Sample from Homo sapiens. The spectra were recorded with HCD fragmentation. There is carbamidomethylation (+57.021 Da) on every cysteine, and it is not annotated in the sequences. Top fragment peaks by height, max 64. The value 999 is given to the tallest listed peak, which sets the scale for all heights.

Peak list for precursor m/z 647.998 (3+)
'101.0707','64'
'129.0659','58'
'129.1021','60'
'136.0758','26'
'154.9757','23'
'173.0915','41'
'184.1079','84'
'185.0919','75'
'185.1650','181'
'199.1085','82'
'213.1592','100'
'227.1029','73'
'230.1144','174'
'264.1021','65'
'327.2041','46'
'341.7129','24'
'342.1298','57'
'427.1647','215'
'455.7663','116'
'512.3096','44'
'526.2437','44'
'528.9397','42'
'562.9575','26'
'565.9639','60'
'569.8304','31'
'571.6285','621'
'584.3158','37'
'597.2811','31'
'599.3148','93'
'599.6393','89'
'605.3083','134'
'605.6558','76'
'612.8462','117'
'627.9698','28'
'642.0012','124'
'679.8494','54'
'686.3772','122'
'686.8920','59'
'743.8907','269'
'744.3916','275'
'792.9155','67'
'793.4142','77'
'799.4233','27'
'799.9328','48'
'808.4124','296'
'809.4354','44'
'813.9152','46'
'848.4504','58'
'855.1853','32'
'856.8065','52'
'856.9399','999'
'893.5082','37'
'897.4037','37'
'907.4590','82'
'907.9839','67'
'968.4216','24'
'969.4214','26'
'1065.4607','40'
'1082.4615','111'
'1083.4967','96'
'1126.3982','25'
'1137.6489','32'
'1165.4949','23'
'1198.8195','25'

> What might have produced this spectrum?
GATPEDFSNLPPEQRRK, probability 0.99

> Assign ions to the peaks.
101.0707 a(2) | 129.0659 b(2) | 129.1021 y(1)-H2O | 173.0915 int. AT | 199.1085 int. TP | 227.1029 int. PE | 230.1144 b(3) | 342.1298 int. PED | 455.7663 y(7)^2+ | 512.3096 y(8)^2+ | 571.6285 y(14)^3+ | 605.3083 y(15)^3+ | 612.8462 y(10)^2+ | 642.0012 p-H2O^3+ | 686.3772 y(11)^2+ | 743.8907 y(12)^2+ | 744.3916 y(12)^2+ iso1 | 808.4124 y(13)^2+ | 856.9399 y(14)^2+ | 907.4590 y(15)^2+ | 1137.6489 y(9)